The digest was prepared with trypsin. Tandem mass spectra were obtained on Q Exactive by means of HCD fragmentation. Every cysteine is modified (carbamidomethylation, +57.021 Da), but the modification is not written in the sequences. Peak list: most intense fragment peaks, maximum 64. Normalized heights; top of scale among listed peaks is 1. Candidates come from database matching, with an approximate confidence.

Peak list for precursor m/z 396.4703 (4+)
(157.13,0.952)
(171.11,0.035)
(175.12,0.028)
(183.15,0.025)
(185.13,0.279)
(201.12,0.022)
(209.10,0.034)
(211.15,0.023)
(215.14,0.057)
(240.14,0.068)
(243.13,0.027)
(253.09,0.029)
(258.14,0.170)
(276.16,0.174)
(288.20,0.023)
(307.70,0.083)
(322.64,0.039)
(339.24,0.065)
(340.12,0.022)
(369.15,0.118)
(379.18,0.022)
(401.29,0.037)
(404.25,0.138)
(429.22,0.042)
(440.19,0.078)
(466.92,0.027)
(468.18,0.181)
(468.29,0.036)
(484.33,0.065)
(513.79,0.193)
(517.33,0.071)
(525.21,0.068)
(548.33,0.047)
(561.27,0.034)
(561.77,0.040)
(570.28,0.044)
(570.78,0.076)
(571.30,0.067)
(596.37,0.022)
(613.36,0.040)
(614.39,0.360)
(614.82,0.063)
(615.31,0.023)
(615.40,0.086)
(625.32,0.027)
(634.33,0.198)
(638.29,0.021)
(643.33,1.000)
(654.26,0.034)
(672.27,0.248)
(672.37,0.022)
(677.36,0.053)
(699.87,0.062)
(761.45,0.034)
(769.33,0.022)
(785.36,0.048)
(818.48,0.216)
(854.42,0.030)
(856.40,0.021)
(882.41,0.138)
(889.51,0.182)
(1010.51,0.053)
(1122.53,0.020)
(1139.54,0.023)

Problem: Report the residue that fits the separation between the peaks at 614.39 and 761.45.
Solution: That is a gap of 147.06, so it matches phenylalanine (F) (residue mass 147.07).

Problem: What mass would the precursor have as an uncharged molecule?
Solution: By the relation M = (m/z − 1.00728) × 4, M is 1581.852 Da.

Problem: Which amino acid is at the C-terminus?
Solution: Lysine, written K.

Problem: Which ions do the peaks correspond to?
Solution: y2 (276.16); y3 (404.25); y4 (517.33); y5 (614.39); y5++ (307.70); y6 (761.45); y7 (818.48); y8 (889.51); y9++ (513.79); y10++ (571.30); y11++ (614.82); y12++ (643.33); y12+++ (429.22); y13++ (699.87); y13+++ (466.92); b2 (185.13); y2-H2O (258.14); y5-H2O (596.37); y12-H2O++ (634.33); a2 (157.13); int. IG (171.11); int. PL-CO (183.15); int. HA (209.10); int. PL (211.15); int. DH (253.09); int. PLK (339.24); int. SDH (340.12); int. PLKE (468.29)

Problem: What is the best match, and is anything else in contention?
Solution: IAIGSDHAGFPLKEK (firm)

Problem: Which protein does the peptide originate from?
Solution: Ribose 5-phosphate isomerase B (rpiB, O67211), residues 3 to 17.

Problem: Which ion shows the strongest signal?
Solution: The identity of the m/z 643.33 peak is y12++: the last 12 residues (GSDHAGFPLKEK), charge 2+.

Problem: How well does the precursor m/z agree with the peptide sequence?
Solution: Using the theoretical m/z of 396.4701, one obtains an error of +0.4 ppm.

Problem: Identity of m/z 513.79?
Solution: The ion y9++ accounts for m/z 513.79: the last 9 residues (HAGFPLKEK), charge 2+.